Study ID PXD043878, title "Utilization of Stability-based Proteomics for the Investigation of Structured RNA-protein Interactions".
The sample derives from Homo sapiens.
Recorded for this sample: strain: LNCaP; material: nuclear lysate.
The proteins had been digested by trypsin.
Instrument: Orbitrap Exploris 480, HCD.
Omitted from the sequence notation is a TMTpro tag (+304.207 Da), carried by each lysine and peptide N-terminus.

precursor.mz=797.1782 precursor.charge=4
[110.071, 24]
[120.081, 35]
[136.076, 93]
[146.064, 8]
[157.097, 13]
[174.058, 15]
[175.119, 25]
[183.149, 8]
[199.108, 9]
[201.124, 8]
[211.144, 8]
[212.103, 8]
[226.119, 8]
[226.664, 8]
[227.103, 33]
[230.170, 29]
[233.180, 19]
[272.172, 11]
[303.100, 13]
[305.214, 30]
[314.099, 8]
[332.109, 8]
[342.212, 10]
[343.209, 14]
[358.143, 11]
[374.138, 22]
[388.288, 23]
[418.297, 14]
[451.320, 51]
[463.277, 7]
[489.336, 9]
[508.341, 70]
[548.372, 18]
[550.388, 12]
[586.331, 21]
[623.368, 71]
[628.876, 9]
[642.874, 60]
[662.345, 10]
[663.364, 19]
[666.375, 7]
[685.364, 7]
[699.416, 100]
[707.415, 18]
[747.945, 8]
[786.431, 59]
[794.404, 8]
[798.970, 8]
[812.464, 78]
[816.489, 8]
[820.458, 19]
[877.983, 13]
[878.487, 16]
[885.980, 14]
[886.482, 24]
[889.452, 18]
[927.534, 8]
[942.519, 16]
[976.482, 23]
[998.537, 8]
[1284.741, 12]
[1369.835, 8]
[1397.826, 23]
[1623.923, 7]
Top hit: THLRDMIILPEMVGSM(ox)VGVYN(deam)GK [60%]; else THLRDMIILPEM(ox)VGSMVGVYN(deam)GK [35%]
These differ only in where the modification sits.
Protein: Small ribosomal subunit protein uS19 (RPS15, P62841)
Position in protein: 78-100
Organism: Homo sapiens
Measured neutral mass: 3184.684 Da
Fragment ions, assuming the first:
451.32  y1
508.34  y2
623.37  y3
786.43  y4
942.52  y6
927.53  b5
586.33  b7(2+)
1284.74  b8
642.87  b8(2+)
1397.83  b9
699.42  b9(2+)
747.95  b10(2+)
1623.92  b11
812.46  b11(2+)
877.98  b12(2+)
1369.84  a9
157.10  internal VG
183.15  internal LP-28
199.11  internal PE-28
211.14  internal LP
227.10  internal PE
358.14  internal PEM
110.07  Imm-H
136.08  Imm-Y
305.21  cleaved tag
878.49  b12(2+) M+1